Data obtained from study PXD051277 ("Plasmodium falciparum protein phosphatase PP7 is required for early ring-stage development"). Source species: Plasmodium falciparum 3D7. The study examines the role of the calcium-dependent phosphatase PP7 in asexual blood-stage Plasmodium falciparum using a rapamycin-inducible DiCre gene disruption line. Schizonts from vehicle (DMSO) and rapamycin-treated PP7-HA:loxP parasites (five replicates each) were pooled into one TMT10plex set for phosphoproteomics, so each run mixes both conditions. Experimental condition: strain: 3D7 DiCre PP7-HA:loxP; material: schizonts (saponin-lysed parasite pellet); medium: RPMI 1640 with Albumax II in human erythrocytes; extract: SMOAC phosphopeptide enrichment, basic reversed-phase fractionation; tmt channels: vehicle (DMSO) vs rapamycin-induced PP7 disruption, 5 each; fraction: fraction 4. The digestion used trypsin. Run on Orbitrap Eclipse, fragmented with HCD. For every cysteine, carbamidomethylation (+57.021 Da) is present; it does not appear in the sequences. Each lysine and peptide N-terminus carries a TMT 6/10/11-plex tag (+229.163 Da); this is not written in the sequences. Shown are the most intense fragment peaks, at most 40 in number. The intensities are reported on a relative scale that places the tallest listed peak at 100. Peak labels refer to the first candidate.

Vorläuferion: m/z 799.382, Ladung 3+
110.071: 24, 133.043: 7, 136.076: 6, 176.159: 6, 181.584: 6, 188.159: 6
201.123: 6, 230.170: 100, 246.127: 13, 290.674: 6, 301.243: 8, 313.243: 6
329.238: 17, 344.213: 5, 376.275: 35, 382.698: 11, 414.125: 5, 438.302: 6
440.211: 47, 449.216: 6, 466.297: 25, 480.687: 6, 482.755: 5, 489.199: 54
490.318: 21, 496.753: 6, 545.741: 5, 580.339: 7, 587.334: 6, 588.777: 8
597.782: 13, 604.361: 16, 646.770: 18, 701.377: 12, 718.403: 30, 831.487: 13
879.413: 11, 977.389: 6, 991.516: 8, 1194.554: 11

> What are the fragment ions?
y1+ (376.275), y2+ (490.318), y3+ (604.361), y4+ (718.403), y5+ (831.487), y6+ (991.516), b1+ (329.238), b2+ (466.297), b3+ (580.339), b3++ (290.674), b6+ (977.389), b6++ (489.199), b7++ (545.741), b9++ (646.770), y3-NH3+ (587.334), y4-NH3+ (701.377), b5-H3PO4++ (382.698), b6-H3PO4+ (879.413), b6-H3PO4++ (440.211), b6-NH3++ (480.687), b7-H3PO4++ (496.753), b9-H3PO4+ (1194.554), b9-H3PO4++ (597.782), a1+ (301.243), a2+ (438.302), internal-LS (201.123), Imm-H (110.071), Imm-C(cam) (133.043), intact tag (230.170)

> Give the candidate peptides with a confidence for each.
VHNS[+79.9663]DDLSDICINNNK (almost certain)